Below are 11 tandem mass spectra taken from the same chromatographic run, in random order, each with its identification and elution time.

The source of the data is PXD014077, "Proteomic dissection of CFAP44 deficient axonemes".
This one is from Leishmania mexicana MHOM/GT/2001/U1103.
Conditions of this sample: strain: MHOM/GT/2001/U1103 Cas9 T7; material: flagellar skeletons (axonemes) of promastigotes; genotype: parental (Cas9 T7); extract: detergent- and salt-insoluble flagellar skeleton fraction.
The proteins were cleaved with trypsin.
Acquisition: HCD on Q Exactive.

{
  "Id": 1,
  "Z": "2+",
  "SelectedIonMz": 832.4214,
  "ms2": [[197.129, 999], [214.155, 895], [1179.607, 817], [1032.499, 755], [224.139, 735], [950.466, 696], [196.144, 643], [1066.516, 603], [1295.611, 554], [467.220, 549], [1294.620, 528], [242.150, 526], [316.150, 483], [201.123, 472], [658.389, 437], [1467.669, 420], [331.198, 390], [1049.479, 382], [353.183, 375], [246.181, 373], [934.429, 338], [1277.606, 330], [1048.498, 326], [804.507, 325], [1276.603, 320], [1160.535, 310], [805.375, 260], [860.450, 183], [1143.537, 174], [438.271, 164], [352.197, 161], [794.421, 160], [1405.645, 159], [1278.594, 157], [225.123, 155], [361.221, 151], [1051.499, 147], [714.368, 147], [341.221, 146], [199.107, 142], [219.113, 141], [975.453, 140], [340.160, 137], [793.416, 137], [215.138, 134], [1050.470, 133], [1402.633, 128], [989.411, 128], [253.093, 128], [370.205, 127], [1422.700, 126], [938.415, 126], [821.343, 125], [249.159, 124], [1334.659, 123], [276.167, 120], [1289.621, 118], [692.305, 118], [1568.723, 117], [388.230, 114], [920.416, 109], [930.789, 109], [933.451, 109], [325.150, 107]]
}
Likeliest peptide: QLQN[Deamidated]LGTDRFDEVK (near certain)
Annotation: y2 = 246.181; y6 = 793.416; y9 = 1066.516; y10 = 1179.607; y11 = 1294.620; y12 = 1422.700; b2 = 242.150; b3 = 370.205; b11 = 1289.621; y9-H2O = 1048.498; y9-NH3 = 1049.479; y11-H2O = 1276.603; y11-NH3 = 1277.606; y12-NH3 = 1405.645; b2-H2O = 224.139; b2-NH3 = 225.123; b3-H2O = 352.197; b3-NH3 = 353.183; b4-H2O = 467.220; a2 = 214.155
Elution time: 41.2 minutes

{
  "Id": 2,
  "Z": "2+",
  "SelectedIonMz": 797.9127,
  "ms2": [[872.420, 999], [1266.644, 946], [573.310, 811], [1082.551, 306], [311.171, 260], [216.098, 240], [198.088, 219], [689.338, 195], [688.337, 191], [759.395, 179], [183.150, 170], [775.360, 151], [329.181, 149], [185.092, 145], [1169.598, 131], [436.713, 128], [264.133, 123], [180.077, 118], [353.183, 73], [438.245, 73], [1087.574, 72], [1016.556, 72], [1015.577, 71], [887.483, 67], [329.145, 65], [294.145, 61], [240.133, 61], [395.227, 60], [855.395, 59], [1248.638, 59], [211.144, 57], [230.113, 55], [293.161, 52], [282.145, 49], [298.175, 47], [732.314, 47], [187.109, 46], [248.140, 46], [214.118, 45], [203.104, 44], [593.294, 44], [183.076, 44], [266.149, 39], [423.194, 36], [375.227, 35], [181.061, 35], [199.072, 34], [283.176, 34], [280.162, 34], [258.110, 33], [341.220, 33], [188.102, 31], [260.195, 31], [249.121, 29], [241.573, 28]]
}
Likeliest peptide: QSIPSPLPSN[Deamidated]GNVQR (near certain)
Annotation: y5 = 573.310; y6 = 688.337; y7 = 775.360; y8 = 872.420; y8²⁺ = 436.713; y10 = 1082.551; y11 = 1169.598; y12 = 1266.644; b2 = 216.098; b3 = 329.181; y8-NH3 = 855.395; y12-H2O = 1248.638; b2-H2O = 198.088; b2-NH3 = 199.072; b3-H2O = 311.171; b6-NH3 = 593.294; a2 = 188.102; int. IP-CO = 183.150; int. PS = 185.092; int. IP = 211.144; int. NV = 214.118; int. PSP-H2O = 264.133; int. PSP = 282.145; int. SIP = 298.175; int. IPSP = 395.227
Elution time: 39.9 minutes

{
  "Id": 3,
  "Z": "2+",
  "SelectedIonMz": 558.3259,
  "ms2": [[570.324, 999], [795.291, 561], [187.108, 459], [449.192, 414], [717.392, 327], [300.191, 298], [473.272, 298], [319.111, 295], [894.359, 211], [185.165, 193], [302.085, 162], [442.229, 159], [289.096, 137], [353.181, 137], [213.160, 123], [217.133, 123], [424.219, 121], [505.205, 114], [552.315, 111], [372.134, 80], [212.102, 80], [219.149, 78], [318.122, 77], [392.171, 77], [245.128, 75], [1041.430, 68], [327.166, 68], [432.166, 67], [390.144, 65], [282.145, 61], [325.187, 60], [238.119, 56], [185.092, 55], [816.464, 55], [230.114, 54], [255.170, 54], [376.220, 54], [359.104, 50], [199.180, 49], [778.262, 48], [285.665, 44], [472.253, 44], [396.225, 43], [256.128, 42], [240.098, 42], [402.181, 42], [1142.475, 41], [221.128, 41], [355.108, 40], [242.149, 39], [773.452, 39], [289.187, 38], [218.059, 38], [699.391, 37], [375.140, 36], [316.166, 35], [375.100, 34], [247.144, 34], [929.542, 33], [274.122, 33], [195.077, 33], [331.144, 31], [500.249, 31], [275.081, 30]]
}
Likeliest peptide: SVLVFPPSAAK (near certain)
Annotation: y3 = 289.187; y4 = 376.220; y5 = 473.272; y6 = 570.324; y6²⁺ = 285.665; y7 = 717.392; y8 = 816.464; y9 = 929.542; b2 = 187.108; b3 = 300.191; y6-H2O = 552.315; int. SAA-H2O = 212.102; int. SAA = 230.114; int. PSA-H2O = 238.119; int. PSA = 256.128; int. PPS = 282.145; int. PSAA = 327.166; int. PPSA = 353.181; int. PPSAA = 424.219
Elution time: 50.1 minutes

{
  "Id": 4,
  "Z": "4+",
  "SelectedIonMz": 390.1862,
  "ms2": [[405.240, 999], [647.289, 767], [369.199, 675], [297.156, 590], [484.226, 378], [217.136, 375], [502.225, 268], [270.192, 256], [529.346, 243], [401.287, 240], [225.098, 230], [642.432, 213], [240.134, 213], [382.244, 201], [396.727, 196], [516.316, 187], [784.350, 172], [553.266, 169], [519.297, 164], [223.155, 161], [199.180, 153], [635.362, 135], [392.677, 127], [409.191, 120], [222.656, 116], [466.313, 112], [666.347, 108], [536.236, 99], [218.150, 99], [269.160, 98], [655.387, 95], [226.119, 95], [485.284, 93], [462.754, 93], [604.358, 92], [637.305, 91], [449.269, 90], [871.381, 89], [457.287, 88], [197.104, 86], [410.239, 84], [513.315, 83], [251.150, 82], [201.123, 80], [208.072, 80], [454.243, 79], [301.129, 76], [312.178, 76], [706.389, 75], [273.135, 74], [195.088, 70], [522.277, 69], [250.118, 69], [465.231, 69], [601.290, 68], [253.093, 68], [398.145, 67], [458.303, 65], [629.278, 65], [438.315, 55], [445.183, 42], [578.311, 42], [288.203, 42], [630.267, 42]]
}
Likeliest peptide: PAAGLNYSHYDGHR (near certain)
Annotation: y2 = 312.178; y3 = 369.199; y4 = 484.226; y5 = 647.289; y6 = 784.350; y6²⁺ = 392.677; y7 = 871.381; b3 = 240.134; b4 = 297.156; b5 = 410.239; y5-H2O = 629.278; y5-NH3 = 630.267; a4 = 269.160; a5 = 382.244
Elution time: 22.5 minutes

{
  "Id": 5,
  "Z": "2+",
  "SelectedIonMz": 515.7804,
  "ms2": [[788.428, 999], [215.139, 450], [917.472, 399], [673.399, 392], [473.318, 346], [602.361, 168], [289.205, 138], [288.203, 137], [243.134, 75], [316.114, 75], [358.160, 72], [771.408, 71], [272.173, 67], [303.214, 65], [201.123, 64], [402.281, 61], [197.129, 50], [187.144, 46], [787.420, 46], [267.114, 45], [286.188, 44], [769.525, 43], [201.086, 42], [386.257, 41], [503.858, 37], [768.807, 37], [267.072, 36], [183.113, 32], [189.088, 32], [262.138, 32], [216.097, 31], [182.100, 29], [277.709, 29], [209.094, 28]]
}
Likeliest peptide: LEDAEAVKR (near certain)
Annotation: y2 = 303.214; y3 = 402.281; y4 = 473.318; y5 = 602.361; y6 = 673.399; y7 = 788.428; y8 = 917.472; b2 = 243.134; b3 = 358.160; y2-NH3 = 286.188; y7-NH3 = 771.408; a2 = 215.139; int. AE = 201.086; int. EDA = 316.114
Elution time: 22.1 minutes

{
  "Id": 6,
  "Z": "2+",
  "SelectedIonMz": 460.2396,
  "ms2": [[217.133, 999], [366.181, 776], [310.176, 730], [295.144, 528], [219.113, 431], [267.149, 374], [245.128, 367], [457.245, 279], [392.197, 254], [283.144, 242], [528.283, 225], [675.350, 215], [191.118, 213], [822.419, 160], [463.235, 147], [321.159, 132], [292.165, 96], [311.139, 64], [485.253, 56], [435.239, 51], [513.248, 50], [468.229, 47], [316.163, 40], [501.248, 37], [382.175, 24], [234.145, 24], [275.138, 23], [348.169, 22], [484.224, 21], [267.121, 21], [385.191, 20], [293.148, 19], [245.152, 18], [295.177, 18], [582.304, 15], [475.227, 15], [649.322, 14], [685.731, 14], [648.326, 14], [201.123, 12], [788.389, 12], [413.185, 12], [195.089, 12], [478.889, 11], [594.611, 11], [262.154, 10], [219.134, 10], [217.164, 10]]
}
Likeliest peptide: PFFAFYK (near certain)
Annotation: y2 = 310.176; y3 = 457.245; y4 = 528.283; y5 = 675.350; y6 = 822.419; b2 = 245.128; b3 = 392.197; b4 = 463.235; y2-H2O = 292.165; y2-NH3 = 293.148; a2 = 217.133; a4 = 435.239; int. FA-CO = 191.118; int. FA = 219.113; int. FF-CO = 267.149; int. FY-CO = 283.144; int. FF = 295.144; int. FY = 311.139; int. FFA = 366.181; int. AFY = 382.175; int. FFAF = 513.248
Elution time: 59.9 minutes

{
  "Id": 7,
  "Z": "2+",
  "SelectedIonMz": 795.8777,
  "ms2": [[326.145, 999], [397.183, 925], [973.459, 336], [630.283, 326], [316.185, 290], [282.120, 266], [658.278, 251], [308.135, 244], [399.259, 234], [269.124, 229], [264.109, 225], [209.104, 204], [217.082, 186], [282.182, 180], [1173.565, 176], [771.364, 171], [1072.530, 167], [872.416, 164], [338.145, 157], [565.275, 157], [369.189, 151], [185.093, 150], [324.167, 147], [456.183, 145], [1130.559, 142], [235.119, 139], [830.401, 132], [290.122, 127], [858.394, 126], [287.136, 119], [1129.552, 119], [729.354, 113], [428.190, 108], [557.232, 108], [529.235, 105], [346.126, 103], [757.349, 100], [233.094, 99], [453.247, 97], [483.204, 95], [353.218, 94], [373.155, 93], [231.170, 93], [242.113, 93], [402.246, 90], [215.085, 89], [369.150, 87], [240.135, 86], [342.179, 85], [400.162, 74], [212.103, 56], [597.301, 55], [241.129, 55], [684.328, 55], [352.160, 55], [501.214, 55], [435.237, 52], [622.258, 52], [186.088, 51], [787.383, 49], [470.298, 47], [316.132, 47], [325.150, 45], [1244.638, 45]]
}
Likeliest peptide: GAGTMTVTTSSSGHPSL (near certain)
Annotation: y3 = 316.185; y4 = 453.247; y6 = 597.301; y7 = 684.328; y8 = 771.364; y9 = 872.416; y10 = 973.459; y11 = 1072.530; b3 = 186.088; b4 = 287.136; y4-H2O = 435.237; b4-H2O = 269.124; b5-H2O = 400.162; b6-H2O = 501.214; int. SGH-H2O = 264.109; int. SGH = 282.120; int. SSGH = 369.150
Elution time: 36.1 minutes

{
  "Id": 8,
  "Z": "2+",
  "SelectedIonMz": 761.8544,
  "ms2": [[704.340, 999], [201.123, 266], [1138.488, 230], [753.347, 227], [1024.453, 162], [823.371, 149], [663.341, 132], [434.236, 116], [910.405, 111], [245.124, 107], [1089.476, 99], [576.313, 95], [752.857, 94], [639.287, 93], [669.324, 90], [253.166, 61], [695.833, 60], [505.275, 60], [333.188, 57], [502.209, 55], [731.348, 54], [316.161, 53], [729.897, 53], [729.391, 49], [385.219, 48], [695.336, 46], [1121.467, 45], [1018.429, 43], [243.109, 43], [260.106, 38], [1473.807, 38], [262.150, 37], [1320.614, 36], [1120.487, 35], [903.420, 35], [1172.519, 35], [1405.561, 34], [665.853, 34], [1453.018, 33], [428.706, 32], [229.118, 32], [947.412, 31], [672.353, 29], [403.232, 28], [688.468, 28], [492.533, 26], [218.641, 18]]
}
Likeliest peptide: DLRNNSC[Carbamidomethyl]SAATASR (near certain)
Annotation: y2 = 262.150; y3 = 333.188; y4 = 434.236; y5 = 505.275; y6 = 576.313; y7 = 663.341; y8 = 823.371; y9 = 910.405; y10 = 1024.453; y11 = 1138.488; y13²⁺ = 704.340; b2 = 229.118; b3 = 385.219; b9 = 1018.429; b10 = 1089.476; y2-NH3 = 245.124; y3-NH3 = 316.161; y11-H2O = 1120.487; y11-NH3 = 1121.467; y12-NH3²⁺ = 639.287; y13-H2O²⁺ = 695.336; y13-NH3²⁺ = 695.833; b11-H2O = 1172.519; a2 = 201.123; parent-H2O²⁺ = 752.857; parent-NH3²⁺ = 753.347
Elution time: 16.1 minutes

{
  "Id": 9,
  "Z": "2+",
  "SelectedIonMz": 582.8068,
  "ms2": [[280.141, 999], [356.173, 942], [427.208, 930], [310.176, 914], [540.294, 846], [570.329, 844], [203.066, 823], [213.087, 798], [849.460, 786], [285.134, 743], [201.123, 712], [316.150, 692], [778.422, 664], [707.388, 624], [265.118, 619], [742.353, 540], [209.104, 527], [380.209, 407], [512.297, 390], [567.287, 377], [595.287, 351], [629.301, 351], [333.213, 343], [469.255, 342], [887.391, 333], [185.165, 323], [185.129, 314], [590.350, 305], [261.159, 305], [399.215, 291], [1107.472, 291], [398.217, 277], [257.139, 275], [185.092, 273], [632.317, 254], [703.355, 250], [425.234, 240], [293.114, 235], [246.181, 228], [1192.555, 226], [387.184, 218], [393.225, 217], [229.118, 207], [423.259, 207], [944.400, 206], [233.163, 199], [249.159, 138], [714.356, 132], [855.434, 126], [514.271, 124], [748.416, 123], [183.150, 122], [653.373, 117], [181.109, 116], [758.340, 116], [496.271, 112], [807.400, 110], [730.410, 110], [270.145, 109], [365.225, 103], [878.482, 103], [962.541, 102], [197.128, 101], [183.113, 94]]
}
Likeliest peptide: SDLAAHFLYK (near certain)
Annotation: y2 = 310.176; y3 = 423.259; y4 = 570.329; y5 = 707.388; y6 = 778.422; y7 = 849.460; y7²⁺ = 425.234; y8 = 962.541; b2 = 203.066; b3 = 316.150; b4 = 387.184; b6 = 595.287; b7 = 742.353; b8 = 855.434; a6 = 567.287; a7 = 714.356; int. AAH = 280.141; int. AHF = 356.173; int. LAAH = 393.225; int. HFL = 398.217; int. AAHF = 427.208; int. AHFL = 469.255
Elution time: 50.3 minutes

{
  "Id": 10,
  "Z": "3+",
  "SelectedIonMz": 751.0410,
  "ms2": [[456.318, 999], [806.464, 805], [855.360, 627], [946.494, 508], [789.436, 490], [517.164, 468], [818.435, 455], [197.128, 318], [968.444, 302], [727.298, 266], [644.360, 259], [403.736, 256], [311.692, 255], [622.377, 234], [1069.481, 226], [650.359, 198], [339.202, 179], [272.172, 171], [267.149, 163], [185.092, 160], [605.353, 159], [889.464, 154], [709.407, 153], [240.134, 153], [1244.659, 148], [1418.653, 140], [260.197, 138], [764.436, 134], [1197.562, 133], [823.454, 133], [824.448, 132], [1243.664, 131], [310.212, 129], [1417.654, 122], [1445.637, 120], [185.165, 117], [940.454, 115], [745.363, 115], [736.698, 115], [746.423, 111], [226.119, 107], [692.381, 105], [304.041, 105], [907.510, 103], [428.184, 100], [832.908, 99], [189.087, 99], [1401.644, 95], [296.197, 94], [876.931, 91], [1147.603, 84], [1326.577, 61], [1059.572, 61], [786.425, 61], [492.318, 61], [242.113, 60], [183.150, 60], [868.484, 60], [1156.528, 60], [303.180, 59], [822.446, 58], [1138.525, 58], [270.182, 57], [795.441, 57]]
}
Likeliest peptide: C[Pyro-carbamidomethyl]C[Carbamidomethyl]GRPLQLTSTSTPSPPRPR (very likely)
Annotation: y2 = 272.172; y5 = 622.377; y5²⁺ = 311.692; y6 = 709.407; y7 = 806.464; y7²⁺ = 403.736; y8 = 907.510; b2 = 304.041; b4 = 517.164; b6 = 727.298; b7 = 855.360; b7²⁺ = 428.184; b8 = 968.444; b9 = 1069.481; b10 = 1156.528; b13 = 1445.637; y5-NH3 = 605.353; y5-NH3²⁺ = 303.180; y6-NH3 = 692.381; y7-NH3 = 789.436; b10-H2O = 1138.525; b12-H2O = 1326.577; a8 = 940.454; a13 = 1417.654; parent-NH3³⁺ = 745.363; int. PS = 185.092; int. TS = 189.087; int. PLQ = 339.202; a13 isotope = 1418.653
Elution time: 40.7 minutes

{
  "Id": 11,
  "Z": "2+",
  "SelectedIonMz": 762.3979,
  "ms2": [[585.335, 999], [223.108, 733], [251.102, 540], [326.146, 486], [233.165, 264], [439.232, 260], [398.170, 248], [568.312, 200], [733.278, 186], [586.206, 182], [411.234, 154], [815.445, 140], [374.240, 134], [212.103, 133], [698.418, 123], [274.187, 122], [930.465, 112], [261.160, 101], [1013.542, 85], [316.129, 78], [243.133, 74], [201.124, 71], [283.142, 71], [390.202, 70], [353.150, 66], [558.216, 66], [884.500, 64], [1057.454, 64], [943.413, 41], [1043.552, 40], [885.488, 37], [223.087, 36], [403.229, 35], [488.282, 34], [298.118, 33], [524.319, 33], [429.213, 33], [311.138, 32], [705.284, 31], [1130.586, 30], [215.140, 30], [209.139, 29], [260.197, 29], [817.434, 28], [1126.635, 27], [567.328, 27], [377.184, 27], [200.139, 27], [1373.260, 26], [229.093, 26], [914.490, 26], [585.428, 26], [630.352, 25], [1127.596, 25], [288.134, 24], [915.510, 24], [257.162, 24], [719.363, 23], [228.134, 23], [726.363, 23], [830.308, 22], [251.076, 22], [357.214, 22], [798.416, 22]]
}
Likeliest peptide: SYFIEWIPNNIK (near certain)
Annotation: y2 = 260.197; y3 = 374.240; y4 = 488.282; y5 = 585.335; y6 = 698.418; y7 = 884.500; y8 = 1013.542; y9 = 1126.635; b2 = 251.102; b3 = 398.170; y3-NH3 = 357.214; y5-NH3 = 568.312; a2 = 223.108; int. NI-CO = 200.139; int. PN = 212.103; int. IE-CO = 215.140; int. NI = 228.134; int. NN = 229.093; int. FI-CO = 233.165; int. IE = 243.133; int. FI = 261.160; int. YF-CO = 283.142; int. EW-CO = 288.134; int. EW-H2O = 298.118; int. YF = 311.138; int. EW = 316.129; int. PNN = 326.146; int. FIE = 390.202; int. IEW = 429.213; int. IPNN = 439.232
Elution time: 70.6 minutes